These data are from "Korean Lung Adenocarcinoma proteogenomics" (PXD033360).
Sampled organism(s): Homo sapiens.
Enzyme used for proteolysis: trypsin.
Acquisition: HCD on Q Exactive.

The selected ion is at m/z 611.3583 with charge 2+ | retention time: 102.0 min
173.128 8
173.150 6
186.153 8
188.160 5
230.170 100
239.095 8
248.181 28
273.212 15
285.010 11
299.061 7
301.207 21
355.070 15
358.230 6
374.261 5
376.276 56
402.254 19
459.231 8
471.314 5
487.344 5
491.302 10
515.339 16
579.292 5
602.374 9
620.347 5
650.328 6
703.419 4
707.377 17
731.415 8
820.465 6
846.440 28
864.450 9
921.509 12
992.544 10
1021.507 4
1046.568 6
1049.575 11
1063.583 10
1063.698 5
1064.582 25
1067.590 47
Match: [+229.1629]-ATLSEDK[+229.1629] (near certain)
Modifications: a TMT 6/10/11-plex tag on the N-terminus and a TMT 6/10/11-plex tag on K7
Theoretical neutral mass: 1220.7018 Da
Error: +0.2 ppm
Intensity explained: 57%
From protein: Complex I assembly factor ACAD9, mitochondrial (ACAD9, Q9H845)
Protein positions: 196-202
Organism: Homo sapiens
Order not fixed by the main ion series: none
Labelled peaks: 230.170 is cleaved tag | 273.212 is a1 | 301.207 is b1 | 374.261 is a2 | 376.276 is y1 | 402.254 is b2 | 487.344 is a3 | 491.302 is y2 | 515.339 is b3 | 602.374 is b4 | 620.347 is y3 | 703.419 is a5 | 707.377 is y4 | 731.415 is b5 | 820.465 is y5 | 846.440 is b6 | 921.509 is y6